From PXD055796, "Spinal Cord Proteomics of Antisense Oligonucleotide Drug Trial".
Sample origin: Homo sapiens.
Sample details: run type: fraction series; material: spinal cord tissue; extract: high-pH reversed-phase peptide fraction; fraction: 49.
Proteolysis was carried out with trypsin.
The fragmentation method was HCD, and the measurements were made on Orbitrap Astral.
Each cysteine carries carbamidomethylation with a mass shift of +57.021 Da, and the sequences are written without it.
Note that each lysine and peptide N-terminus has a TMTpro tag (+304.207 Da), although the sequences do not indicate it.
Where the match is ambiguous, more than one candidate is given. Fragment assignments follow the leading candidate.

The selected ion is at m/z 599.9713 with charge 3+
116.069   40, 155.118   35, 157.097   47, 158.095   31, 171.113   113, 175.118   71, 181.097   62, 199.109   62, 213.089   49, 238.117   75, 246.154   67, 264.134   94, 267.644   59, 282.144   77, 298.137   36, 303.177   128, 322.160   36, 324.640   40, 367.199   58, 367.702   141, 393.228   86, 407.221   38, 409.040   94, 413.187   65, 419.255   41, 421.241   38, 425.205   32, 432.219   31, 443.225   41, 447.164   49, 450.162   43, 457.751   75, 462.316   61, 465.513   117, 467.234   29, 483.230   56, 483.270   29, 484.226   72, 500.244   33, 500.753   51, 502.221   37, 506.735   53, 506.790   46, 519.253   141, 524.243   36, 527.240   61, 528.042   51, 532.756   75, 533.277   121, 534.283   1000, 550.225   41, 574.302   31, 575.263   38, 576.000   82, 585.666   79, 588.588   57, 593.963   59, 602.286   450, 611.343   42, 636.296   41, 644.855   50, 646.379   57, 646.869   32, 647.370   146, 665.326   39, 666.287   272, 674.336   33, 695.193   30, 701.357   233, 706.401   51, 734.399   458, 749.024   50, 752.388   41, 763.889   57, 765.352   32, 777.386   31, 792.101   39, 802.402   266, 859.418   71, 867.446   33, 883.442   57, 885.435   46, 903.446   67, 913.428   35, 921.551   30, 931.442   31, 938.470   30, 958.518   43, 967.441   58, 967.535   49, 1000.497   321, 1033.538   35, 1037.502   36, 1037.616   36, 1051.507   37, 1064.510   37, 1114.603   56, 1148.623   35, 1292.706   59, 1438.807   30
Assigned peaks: 175.118: y1 | 246.154: y2 | 303.177: y3 | 432.219: y4 | 519.253: y5 | 666.287: y6 | 765.352: y7 | 967.441: y9 | 484.226: y9(2+) | 1064.510: y10 | 532.756: y10(2+) | 419.255: b1 | 534.283: b2 | 647.370: b3 | 734.399: b4 | 1033.538: b7 | 158.095: y1-NH3 | 502.221: y5-NH3 | 602.286: y6-CH4SO | 324.640: y6-H2O(2+) | 701.357: y7-CH4SO | 802.402: y8-CH4SO | 903.446: y9-CH4SO | 1000.497: y10-CH4SO | 500.753: y10-CH4SO(2+) | 524.243: y10-NH3(2+) | 1114.603: b8-H2O | 706.401: a4 | 593.963: precursor-H2O(3+)
Match: NDLSPTTVM(ox)SEGAR [0.99]
Theoretical neutral mass: 1796.8899 Da
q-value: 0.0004
Protein match: Flavin reductase (NADPH) (BLVRB, P30043)
Protein positions: 79-92
Observed mass: 1796.892 Da